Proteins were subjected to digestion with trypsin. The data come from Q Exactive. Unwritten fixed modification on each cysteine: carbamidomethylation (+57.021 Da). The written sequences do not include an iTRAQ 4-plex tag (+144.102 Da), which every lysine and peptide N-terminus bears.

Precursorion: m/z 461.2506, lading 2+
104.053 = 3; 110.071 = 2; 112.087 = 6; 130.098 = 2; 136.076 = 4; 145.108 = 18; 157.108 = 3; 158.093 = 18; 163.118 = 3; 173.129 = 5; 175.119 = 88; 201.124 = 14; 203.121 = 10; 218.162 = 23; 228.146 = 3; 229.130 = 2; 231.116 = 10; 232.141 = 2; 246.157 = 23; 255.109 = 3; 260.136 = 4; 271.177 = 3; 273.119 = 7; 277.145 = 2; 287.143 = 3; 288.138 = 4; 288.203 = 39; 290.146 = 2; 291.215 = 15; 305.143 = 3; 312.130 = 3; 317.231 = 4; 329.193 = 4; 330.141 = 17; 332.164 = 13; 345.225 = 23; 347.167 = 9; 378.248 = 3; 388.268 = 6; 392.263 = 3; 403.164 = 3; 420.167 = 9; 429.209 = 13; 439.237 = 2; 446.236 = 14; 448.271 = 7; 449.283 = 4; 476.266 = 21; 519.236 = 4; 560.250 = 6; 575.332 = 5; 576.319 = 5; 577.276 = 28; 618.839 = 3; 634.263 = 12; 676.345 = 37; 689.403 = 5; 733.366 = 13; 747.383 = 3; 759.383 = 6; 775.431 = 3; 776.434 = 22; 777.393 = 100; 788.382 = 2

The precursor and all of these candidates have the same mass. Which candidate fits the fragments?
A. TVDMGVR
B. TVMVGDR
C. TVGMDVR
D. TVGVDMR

B - TVMVGDR.

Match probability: 99%
Identified fragments: 104.053 Imm-M, 112.087 Imm-R-NH3, 145.108 intact tag, 157.108 y1-H2O, 158.093 y1-NH3, 175.119 y1, 203.121 internal VM-CO, 218.162 a1, 231.116 internal VM, 246.157 b1, 273.119 y2-NH3, 288.138 internal MVG, 290.146 y2, 317.231 a2, 330.141 y3-NH3, 345.225 b2, 347.167 y3, 403.164 internal MVGD, 429.209 y4-NH3, 446.236 y4, 448.271 a3, 476.266 b3, 560.250 y5-NH3, 575.332 b4, 577.276 y5, 676.345 y6, 747.383 b6